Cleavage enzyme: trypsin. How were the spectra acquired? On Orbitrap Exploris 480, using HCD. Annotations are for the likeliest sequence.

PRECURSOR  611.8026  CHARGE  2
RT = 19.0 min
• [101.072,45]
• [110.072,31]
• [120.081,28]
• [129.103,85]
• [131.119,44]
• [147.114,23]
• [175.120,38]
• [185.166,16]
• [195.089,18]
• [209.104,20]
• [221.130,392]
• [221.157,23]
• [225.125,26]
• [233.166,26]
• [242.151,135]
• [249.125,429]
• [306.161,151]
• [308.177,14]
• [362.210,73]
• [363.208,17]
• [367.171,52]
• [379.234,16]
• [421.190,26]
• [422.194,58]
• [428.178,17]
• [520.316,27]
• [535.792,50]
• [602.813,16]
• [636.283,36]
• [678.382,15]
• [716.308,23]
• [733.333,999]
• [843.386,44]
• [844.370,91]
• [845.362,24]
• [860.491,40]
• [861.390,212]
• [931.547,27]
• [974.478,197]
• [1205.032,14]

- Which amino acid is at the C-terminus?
  R (arginine).

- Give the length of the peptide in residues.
  Length: 10 residues.

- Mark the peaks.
  - 175.120: y1
- 306.161: y2
- 421.190: y3
- 636.283: y5
- 733.333: y6
- 367.171: y6^2
- 861.390: y7
- 974.478: y8
- 249.125: b2
- 362.210: b3
- 716.308: y6-NH3
- 843.386: y7-H2O
- 844.370: y7-NH3
- 422.194: y7-H2O^2
- 221.130: a2
- 242.151: internal-IQ
- 428.178: internal-PSQD
- 101.072: imm. Q
- 120.081: imm. F

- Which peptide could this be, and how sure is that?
  TFIQPSQDMR
Certainty: 99%
Also possible: none